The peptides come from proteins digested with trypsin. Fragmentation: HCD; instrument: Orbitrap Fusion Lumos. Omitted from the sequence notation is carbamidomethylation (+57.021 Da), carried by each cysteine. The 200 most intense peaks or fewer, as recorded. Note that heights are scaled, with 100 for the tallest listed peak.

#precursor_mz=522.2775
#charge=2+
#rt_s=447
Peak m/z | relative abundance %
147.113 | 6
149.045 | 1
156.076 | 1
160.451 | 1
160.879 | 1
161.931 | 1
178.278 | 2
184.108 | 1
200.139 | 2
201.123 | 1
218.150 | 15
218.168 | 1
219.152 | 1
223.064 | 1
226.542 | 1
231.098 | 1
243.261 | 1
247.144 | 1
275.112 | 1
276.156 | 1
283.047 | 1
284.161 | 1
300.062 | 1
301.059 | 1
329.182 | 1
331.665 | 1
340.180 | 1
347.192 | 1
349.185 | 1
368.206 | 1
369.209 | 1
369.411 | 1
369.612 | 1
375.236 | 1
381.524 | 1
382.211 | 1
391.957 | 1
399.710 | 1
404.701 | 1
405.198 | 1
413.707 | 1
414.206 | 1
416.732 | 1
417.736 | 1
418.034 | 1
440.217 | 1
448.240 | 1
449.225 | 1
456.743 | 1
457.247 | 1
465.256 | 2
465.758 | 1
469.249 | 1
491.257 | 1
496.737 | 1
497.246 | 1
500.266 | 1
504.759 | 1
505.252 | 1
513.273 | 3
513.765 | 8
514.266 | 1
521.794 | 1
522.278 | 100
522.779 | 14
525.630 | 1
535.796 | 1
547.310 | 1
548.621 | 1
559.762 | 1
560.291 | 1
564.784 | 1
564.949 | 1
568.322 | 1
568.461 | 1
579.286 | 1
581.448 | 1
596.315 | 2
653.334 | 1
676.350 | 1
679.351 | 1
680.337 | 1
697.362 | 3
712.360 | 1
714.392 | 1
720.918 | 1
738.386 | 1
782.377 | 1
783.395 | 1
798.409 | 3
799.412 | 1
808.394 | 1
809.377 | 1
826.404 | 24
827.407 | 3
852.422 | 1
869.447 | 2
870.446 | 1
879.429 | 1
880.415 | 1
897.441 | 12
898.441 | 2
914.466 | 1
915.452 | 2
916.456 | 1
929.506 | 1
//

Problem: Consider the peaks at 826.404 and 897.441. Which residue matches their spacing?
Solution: The gap amounts to 71.037; the matching residue is alanine (A) at residue mass 71.037.

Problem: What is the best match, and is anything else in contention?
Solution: NPREVTEAK, probability 99%

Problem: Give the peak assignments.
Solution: y(1) (147.113) | a(2) (184.108) | y(2)-18 (200.139) | y(2)-17 (201.123) | y(2) (218.150) | y(2) 13C (219.152) | internal TE (231.098) | y(3)-18 (329.182) | b(6)-18^2 (340.180) | y(3) (347.192) | b(6)^2 (349.185) | b(3) (368.206) | b(7)-18^2 (404.701) | b(7)-17^2 (405.198) | b(7)^2 (413.707) | b(7)^2 13C (414.206) | y(7)^2 (416.732) | b(8)-18^2 (440.217) | y(4) (448.240) | b(8)^2 (449.225) | y(8)-17^2 (456.743) | y(8)-17^2 13C (457.247) | y(8)^2 (465.256) | y(8)^2 13C (465.758) | a(4) (469.249) | b(4) (497.246) | prec-18^2 (513.273) | prec-17^2 (513.765) | prec-17^2 13C (514.266) | prec^2 (522.278) | prec^2 13C (522.779) | y(5) (547.310) | a(5) (568.322) | b(5)-17 (579.286) | b(5) (596.315) | y(6) (676.350) | b(6)-18 (679.351) | b(6)-17 (680.337) | b(6) (697.362) | internal PREVTE (712.360) | a(7) (798.409) | a(7) 13C (799.412) | b(7)-18 (808.394) | b(7)-17 (809.377) | b(7) (826.404) | b(7) 13C (827.407) | a(8) (869.447) | a(8) 13C (870.446) | b(8)-18 (879.429) | b(8)-17 (880.415) | b(8) (897.441) | b(8) 13C (898.441) | y(8) (929.506)

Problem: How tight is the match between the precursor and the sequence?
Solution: Error in ppm: -0.3 (calculated m/z 522.2776).

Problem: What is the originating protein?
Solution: RNA-binding protein 6 (RBM6, P78332, Homo sapiens), residues 561 to 569.

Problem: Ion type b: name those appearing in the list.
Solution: b3, b4, b5, b6, b7 and b8.

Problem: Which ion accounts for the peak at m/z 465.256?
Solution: The ion observed at m/z 465.256 is y(8)^2. It represents the last 8 residues (PREVTEAK), charge 2+.